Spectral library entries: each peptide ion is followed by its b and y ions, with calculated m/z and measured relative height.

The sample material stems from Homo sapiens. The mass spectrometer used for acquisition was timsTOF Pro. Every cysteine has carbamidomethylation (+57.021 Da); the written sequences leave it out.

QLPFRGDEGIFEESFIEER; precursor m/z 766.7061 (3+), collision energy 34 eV
304.162 41 y2
433.204 53 y3
500.746 60 b9++
546.288 40 y4
630.822 43 b11++
642.372 57 b5
693.357 51 y5
695.344 51 b12++
699.394 22 b6
759.865 55 b13++
780.389 52 y6
909.431 62 y7
980.458 38 y16++
1000.485 69 b9
1028.984 100 y17++
1038.474 45 y8
1113.569 27 b10
1185.542 36 y9
1260.637 30 b11

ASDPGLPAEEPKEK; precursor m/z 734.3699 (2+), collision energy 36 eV
428.178 68 b5
501.303 60 y4
541.262 100 b6
638.314 27 b7
709.352 41 b8
759.388 69 y6
830.425 39 y7
927.478 99 y8
967.437 57 b10
1097.584 26 y10
1194.636 70 y11

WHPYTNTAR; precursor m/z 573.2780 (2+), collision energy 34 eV
324.146 100 b2
562.294 42 y5
685.309 60 b5
725.358 39 y6
822.410 76 y7

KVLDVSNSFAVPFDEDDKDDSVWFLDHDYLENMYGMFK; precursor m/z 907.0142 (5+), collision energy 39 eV
422.232 9 b8++
482.243 25 y4
555.350 45 b5
645.307 42 y5
756.425 79 b7
774.336 53 y12++
843.457 100 b8
890.390 79 y7
961.926 49 y15++
990.525 30 b9
1019.432 9 y8
1061.563 73 b10
1160.631 32 b11
1205.530 26 y19++
1263.043 66 y20++

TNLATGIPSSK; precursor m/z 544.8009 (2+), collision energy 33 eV
321.177 42 y3
400.219 30 b4
418.230 100 y4
531.314 44 y5
588.335 28 y6
671.372 5 b7
689.383 83 y7
760.420 32 y8
873.504 65 y9

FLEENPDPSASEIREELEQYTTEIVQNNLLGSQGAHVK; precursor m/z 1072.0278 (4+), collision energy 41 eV
390.202 57 b3
519.245 34 b4
633.288 100 b5
783.411 46 y8
845.368 41 b7
1029.452 55 b9

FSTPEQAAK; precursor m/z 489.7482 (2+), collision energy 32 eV
218.150 10 y2
417.246 74 y4
546.288 100 y5
643.341 57 y6
744.389 51 y7
831.421 88 y8

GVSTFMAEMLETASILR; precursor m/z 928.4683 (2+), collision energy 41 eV
244.129 68 b3
288.203 79 y2
401.287 55 y3
488.319 100 y4
492.245 68 b5
559.356 67 y5
623.286 54 b6
660.404 43 y6
694.323 27 b7
789.446 58 y7
823.365 16 b8
902.531 50 y8
954.406 33 b9
1033.571 81 y9
1067.490 11 b10
1162.614 36 y10
1196.533 22 b11
1233.651 28 y11
1364.691 29 y12
1455.649 23 b14
1511.760 25 y13

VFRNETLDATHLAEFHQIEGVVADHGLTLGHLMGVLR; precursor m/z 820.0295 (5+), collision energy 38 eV
517.288 63 b4
699.362 75 b12++
702.401 61 y13++
795.433 9 y15++
799.402 58 b14++
844.967 91 y16++
872.936 54 b15++
882.498 70 y8
923.012 100 y18++
975.489 51 b8
1044.075 86 y20++
1176.634 71 y22++
1209.714 50 y11